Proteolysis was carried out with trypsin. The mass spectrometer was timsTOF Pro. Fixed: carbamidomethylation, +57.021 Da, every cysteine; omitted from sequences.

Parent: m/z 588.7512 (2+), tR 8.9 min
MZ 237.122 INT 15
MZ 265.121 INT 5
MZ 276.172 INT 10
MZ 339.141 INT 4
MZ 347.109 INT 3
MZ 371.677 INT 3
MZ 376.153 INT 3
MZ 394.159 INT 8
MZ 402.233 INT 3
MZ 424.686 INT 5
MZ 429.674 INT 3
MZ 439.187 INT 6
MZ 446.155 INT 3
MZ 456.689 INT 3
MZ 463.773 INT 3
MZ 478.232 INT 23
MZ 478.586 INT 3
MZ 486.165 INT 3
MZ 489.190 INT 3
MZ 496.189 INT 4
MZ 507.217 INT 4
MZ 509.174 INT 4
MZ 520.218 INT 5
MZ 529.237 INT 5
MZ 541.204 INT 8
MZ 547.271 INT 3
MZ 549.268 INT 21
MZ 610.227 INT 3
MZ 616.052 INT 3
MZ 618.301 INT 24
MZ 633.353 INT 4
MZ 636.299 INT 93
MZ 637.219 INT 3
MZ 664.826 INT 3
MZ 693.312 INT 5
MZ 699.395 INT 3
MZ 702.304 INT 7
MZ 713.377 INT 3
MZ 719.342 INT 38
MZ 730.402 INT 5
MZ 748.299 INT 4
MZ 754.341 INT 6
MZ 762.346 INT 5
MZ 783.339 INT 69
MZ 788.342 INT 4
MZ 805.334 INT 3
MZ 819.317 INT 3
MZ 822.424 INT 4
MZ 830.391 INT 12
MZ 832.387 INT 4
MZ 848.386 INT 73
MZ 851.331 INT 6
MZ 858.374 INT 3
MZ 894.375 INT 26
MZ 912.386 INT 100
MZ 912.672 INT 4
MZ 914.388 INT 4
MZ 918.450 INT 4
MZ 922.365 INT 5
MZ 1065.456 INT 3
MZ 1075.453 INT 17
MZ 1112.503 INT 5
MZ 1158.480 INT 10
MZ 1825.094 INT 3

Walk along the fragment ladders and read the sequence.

The precursor appears at m/z 588.7512 with charge 2+; its neutral mass is 1175.488 Da.

Take water plus a proton (19.018) as the start and read the y series from the C-terminus:
y2 276.172: +257.154 = tentatively E + K, or R + T, order unknown
y4 478.232: +202.060 = tentatively A + M, or D + S, order unknown
y5 549.268: +71.036 = A
y6 636.299: +87.031 = S
y7 783.339: +147.040 = M(+15.99)
y8 912.386: +129.047 = E
y9 1075.453: +163.067 = Y
Step from the final y ion to the whole peptide (MH+): 101.04 = T

b series (read from the N-terminus; start 1.007, a proton):
b2 265.121: +264.114 = tentatively T + Y, order unknown
b3 394.159: +129.038 = E
b4 541.204: +147.045 = M(+15.99)

Sequence with mass gaps: TYEM(+15.99)SA[202.060][257.154].

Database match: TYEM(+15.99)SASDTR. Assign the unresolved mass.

SD accounts for the 202.060 gap (calc. 202.059).
TR accounts for the 257.154 gap (calc. 257.149).
Its calculated mass is 1175.476 Da, and the precursor gives 1175.488.

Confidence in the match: secure, 99%
Peak identities: y2 +TR 276.172, y4 +SD 478.232, y5 +A 549.268, y6 +S 636.299, y7 +M(+15.99) 783.339, y8 +E 912.386, y8²⁺ 456.689, y9 +Y 1075.453, b2 +TY 265.121, b3 +E 394.159, b4 +M(+15.99) 541.204, y6-H2O 618.301, y7-CH4SO 719.342, y8-CH4SO 848.386, y8-H2O 894.375, b3-H2O 376.153, b5-H2O 610.227, a2 237.122